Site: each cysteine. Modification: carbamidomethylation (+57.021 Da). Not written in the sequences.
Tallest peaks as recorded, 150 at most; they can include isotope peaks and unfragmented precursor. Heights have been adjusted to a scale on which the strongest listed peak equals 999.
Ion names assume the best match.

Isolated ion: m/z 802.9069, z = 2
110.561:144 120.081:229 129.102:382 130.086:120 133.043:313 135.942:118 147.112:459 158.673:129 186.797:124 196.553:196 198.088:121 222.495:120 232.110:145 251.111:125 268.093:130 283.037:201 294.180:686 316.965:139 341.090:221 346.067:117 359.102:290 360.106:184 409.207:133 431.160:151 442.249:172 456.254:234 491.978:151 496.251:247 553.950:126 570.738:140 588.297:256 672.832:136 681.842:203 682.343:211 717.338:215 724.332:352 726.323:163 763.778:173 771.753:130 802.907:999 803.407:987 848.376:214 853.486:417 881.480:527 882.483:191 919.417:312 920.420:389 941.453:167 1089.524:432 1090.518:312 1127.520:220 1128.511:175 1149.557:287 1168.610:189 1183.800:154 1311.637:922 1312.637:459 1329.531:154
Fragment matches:
y1 +K 147.112
y2 +F 294.180
y3 +D 409.207
y6 +PSM 724.332
y11 1149.557
y13++ +GR 681.842
b4 456.254
b9 881.480
b13 1311.637
y1-H2O 129.102
y1-NH3 130.086
y13-H2O++ 672.832
a9 853.486
precursor++ 802.907
internal-PSMD 431.160
immonium F 120.081
y13++ 13C 682.343
precursor++ 13C 803.407
b9 13C 882.483
b13 13C 1312.637
Best hit: IEGRPGASLPSMDFK
Probability correct: 90%
Precursor mass error: -2.2 ppm
Share of listed intensity explained: 53%
Cleavages seen: 6 of 14
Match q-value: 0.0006
Organism: Sparus aurata
Precursor neutral mass: 1603.799 Da

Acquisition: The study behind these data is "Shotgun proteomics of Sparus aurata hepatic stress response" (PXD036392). Biological source: Sparus aurata. The sample: material: liver; trial: net handling; time: 45 days. For digestion, trypsin was used. Source instrument: Q Exactive.